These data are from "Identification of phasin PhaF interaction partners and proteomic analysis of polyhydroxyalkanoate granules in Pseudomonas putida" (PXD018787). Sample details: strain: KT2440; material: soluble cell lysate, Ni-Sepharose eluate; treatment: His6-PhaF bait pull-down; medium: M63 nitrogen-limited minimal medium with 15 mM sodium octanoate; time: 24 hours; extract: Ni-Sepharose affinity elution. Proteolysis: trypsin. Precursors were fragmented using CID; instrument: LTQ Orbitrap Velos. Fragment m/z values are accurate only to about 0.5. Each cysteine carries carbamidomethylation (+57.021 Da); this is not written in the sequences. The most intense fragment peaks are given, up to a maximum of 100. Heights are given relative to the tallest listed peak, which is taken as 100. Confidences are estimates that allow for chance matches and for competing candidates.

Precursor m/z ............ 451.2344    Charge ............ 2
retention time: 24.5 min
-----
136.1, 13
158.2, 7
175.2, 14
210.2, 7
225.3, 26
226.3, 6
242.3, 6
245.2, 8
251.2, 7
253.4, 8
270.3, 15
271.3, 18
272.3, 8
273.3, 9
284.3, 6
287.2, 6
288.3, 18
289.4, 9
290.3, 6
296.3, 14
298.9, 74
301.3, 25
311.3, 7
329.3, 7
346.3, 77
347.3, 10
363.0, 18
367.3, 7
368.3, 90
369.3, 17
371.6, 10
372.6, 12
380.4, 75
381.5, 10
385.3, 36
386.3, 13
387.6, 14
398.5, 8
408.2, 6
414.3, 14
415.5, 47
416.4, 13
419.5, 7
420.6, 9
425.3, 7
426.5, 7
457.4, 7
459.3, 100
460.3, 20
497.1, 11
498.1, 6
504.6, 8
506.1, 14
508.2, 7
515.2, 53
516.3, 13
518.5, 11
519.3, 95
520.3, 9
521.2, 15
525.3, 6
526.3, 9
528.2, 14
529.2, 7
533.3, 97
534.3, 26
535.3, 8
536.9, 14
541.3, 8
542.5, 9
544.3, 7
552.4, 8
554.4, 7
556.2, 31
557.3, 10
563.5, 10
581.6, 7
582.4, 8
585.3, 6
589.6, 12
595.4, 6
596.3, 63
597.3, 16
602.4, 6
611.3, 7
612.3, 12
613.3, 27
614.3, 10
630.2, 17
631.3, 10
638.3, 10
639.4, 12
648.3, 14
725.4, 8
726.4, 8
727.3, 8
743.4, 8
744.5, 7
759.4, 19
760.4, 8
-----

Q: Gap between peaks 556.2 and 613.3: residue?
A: Observed 57.1, residue mass 57.0, matched to glycine (G).

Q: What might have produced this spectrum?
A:
* AAYHLGNR (confidence 0.99)

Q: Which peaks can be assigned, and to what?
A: 136.1 = immonium Y, 158.2 = y1-NH3, 175.2 = y1, 298.9 = y5²⁺, 346.3 = y3, 380.4 = y6²⁺, 425.3 = b4-H2O, 459.3 = y4, 460.3 = y4 iso1, 556.2 = b5, 557.3 = b5 iso1, 585.3 = a6, 595.4 = b6-H2O, 596.3 = y5, 597.3 = y5 iso1, 613.3 = b6, 614.3 = b6 iso1, 759.4 = y6, 760.4 = y6 iso1

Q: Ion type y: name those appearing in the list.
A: y1, y3, y4, y5 and y6.